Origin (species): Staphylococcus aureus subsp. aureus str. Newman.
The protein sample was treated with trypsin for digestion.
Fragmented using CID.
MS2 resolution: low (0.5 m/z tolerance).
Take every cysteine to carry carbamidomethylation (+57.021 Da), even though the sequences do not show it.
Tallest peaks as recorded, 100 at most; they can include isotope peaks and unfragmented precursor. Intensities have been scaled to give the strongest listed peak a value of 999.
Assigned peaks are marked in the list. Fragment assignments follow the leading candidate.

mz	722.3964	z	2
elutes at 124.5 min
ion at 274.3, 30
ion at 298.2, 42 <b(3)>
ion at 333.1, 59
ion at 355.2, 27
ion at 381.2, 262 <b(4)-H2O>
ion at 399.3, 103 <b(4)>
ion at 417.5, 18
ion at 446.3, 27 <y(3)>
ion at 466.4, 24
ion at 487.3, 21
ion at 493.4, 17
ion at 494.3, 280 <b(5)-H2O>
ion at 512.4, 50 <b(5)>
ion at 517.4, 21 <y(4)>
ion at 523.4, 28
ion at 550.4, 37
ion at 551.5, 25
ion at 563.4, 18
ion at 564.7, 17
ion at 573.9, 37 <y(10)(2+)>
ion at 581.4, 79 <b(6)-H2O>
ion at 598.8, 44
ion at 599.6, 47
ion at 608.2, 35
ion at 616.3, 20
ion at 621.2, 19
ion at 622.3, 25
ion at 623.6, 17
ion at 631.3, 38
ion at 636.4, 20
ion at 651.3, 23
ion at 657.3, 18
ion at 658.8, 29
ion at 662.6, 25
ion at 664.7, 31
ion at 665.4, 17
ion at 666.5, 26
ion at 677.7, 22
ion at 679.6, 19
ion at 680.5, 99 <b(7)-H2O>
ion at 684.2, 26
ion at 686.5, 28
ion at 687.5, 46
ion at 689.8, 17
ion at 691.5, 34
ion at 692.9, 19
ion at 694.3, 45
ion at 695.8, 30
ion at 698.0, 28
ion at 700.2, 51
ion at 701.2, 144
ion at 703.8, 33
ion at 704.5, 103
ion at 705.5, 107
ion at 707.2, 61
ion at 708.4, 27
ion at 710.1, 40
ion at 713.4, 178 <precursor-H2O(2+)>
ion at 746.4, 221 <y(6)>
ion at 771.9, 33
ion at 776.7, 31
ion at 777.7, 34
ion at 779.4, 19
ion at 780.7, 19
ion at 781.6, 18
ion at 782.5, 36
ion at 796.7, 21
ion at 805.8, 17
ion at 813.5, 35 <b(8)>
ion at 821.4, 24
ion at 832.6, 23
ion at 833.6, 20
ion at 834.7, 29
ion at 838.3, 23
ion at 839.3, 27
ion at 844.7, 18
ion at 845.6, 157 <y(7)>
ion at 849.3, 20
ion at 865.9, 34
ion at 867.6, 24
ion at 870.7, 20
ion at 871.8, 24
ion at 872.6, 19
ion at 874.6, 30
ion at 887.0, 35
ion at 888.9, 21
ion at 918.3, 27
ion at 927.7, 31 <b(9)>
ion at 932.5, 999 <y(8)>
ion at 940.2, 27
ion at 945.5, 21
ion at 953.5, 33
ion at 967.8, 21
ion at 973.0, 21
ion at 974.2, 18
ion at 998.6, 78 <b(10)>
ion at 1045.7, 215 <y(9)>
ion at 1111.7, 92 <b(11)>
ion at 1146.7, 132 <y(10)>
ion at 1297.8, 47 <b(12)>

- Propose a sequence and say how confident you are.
  [Delta:H(2)C(2)]-TGLTISVDNAIWK
Probability correct: 85%
Lower-ranked matches: -

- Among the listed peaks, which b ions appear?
  b3, b4, b5, b8, b9, b10, b11 and b12.

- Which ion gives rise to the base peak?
  m/z 932.5 is due to y(8), that is, the last 8 residues (SVDNAIWK), charge 1+.

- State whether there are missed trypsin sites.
  There are none.